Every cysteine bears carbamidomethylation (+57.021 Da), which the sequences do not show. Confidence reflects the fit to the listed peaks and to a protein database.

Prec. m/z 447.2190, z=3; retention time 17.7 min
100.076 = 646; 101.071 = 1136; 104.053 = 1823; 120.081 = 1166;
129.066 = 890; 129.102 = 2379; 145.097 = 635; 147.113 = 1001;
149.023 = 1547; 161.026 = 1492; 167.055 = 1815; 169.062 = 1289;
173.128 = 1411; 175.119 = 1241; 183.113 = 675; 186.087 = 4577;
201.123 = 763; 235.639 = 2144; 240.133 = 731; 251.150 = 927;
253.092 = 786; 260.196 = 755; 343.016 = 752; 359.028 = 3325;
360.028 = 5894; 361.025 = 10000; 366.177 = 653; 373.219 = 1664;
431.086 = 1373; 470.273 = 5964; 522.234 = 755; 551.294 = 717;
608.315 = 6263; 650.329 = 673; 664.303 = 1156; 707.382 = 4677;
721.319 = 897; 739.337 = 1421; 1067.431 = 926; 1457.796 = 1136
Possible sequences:
- DHISQTGMPPTR - 99%
PTMs: none | Monoisotopic mass: 1338.6350 Da | Precursor mass error: +0.1 ppm | Explained intensity: 23% | Backbone bonds with an ion: 6 of 11 | Observed mass: 1338.635 Da
Peak annotations: 101.071 immonium Q | 104.053 immonium M | 175.119 y1 | 235.639 y4^2 | 253.092 b2 | 366.177 b3 | 373.219 y3 | 470.273 y4 | 664.303 b6-18 | 739.337 b7

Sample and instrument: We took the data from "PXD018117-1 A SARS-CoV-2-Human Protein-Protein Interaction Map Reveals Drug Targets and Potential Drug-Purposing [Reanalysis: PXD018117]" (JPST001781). Digestion was done with trypsin. Mass spectrometer used: Q Exactive Plus.